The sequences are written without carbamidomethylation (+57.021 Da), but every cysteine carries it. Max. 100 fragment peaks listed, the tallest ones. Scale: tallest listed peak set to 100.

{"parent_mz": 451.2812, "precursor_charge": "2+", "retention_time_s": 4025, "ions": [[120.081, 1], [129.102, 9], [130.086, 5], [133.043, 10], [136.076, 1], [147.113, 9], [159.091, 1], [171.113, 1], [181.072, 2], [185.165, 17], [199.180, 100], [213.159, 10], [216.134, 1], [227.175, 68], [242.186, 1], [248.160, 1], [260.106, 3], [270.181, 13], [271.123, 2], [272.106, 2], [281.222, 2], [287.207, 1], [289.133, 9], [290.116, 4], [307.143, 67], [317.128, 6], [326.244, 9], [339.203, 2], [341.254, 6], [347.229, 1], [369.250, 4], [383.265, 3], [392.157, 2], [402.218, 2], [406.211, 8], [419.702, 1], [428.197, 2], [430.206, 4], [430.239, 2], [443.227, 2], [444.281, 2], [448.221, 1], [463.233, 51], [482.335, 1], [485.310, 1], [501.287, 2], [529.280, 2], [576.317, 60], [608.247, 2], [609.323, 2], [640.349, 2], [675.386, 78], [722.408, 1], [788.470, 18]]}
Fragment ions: {"147.113": "y1+ +K", "307.143": "y2+ +C", "406.211": "y3+ +V", "463.233": "y4+ +G", "576.317": "y5+ +L", "675.386": "y6+ +V", "788.470": "y7+ +L", "227.175": "b2+ +LL", "326.244": "b3+ +V", "129.102": "y1-H2O+", "130.086": "y1-NH3+", "289.133": "y2-H2O+", "290.116": "y2-NH3+", "199.180": "a2+", "171.113": "internal LG", "185.165": "internal LV-CO", "213.159": "internal LV", "260.106": "internal VC", "270.181": "internal VLG", "317.128": "internal GVC", "369.250": "internal VLGV", "383.265": "internal LVLG", "133.043": "imm(C(cam))"}
Suggested sequence: LLVLGVCK
ID confidence: 0.99
Runners-up: -
Mods: only the fixed ones
Precursor error: +1.3 ppm
Share of listed intensity explained: 91%
Source protein: Chromodomain-helicase-DNA-binding protein 7 (LOC113501251, A0A7E5WBN9)
Protein positions: 2701-2708
Precursor neutral mass: 900.548 Da
Residues whose order the peaks leave open: none

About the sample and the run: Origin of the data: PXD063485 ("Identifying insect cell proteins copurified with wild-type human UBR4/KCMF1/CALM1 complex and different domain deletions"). The sample originates from Trichoplusia ni. Conditions of this sample: strain: High Five cells; material: purified recombinant human UBR4/KCMF1/CALM1 complex with copurified insect proteins; extract: HisTrap affinity and size-exclusion purification. The sample was digested using trypsin. Tandem mass spectra were obtained on Orbitrap Exploris 480 by means of HCD fragmentation.